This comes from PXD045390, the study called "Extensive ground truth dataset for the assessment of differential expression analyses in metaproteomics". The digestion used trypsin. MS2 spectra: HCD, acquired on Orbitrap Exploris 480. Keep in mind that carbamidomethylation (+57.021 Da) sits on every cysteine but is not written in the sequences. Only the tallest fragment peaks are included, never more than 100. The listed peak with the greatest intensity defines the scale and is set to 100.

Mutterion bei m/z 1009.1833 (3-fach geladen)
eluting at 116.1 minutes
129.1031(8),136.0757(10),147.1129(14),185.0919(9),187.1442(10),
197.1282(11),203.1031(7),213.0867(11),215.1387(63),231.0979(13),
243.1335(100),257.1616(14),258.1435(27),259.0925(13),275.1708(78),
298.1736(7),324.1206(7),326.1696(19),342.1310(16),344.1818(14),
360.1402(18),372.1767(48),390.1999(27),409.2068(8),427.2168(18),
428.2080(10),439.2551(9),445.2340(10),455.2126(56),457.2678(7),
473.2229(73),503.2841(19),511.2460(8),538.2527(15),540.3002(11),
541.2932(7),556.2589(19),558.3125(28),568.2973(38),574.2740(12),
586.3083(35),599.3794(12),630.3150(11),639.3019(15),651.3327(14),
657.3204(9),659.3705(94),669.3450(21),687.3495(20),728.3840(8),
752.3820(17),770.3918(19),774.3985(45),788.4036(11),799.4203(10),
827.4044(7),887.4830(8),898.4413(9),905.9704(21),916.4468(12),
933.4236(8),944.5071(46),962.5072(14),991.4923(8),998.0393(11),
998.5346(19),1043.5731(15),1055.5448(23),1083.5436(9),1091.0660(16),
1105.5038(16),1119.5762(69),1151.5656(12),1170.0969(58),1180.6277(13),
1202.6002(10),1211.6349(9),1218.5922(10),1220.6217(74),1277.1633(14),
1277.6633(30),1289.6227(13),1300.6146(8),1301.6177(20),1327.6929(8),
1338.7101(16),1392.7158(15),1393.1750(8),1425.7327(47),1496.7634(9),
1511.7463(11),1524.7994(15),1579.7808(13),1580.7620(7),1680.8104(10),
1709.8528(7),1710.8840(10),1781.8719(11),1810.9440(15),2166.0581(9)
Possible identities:
- LEETLTTGADAITNAVSGTHVGLN[Deamidated]GVLDQK, probability 99%
Chemical formula: C128H213N35O49 | Calculated mass: 3024.5251 Da | Share of listed intensity explained: 73% | Cleavages seen: 24 of 29
Interpreted peaks:
129.1031  y1-H2O
147.1129  y1
185.0919  int. TT-H2O
203.1031  int. TT
213.0867  int. ET-H2O
215.1387  a2
231.0979  int. ET
243.1335  b2
257.1616  y2-H2O
258.1435  y2-NH3
259.0925  int. EE
275.1708  y2
342.1310  int. EET-H2O
344.1818  a3
360.1402  int. EET
372.1767  b3
390.1999  y3
455.2126  b4-H2O
473.2229  b4
503.2841  y4
558.3125  a5
568.2973  b5-H2O
586.3083  b5
659.3705  y6
669.3450  b6-H2O
687.3495  b6
770.3918  b7-H2O
774.3985  y7
788.4036  b7
827.4044  b8-H2O
887.4830  y8
898.4413  b9-H2O
905.9704  y18^2
944.5071  y9
962.5072  y19^2
998.0393  y20^2
998.5346  y20^2+i
1043.5731  y10
1055.5448  y21^2
1091.0660  y22^2
1119.5762  y23^2
1170.0969  y24^2
1180.6277  y11
1220.6217  y25^2
1277.1633  y26^2
1277.6633  y26^2+i
1327.6929  y27^2
1338.7101  y13
1425.7327  y14
1524.7994  y15
1810.9440  y18